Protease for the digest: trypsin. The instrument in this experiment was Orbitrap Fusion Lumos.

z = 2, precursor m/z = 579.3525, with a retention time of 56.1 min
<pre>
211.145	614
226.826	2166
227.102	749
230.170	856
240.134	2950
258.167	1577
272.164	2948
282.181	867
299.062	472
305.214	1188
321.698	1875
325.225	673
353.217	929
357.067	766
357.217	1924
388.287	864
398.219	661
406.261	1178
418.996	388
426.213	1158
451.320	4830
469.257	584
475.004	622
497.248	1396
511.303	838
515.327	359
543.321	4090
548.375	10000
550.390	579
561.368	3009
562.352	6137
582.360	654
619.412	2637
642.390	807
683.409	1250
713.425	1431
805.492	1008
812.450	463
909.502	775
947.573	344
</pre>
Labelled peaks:
548.375 y(2)
451.320 y(1)
240.134 int PAA
619.412 y(3)
305.214 cleaved tag
426.213 int PAAW
805.492 y(4)
353.217 b(4)
282.181 b(3)
325.225 a(4)
211.145 b(2)
947.573 y(6)
Best hit: IPAAWAPK[+304.2071] 99%
Chemical formula: C50[13C]7H89N11[15N]2O12
Calculated mass: 1156.6929 Da
Matched intensity: 41%
Cleavages seen: 6 of 7
Neutral mass: 1156.690 Da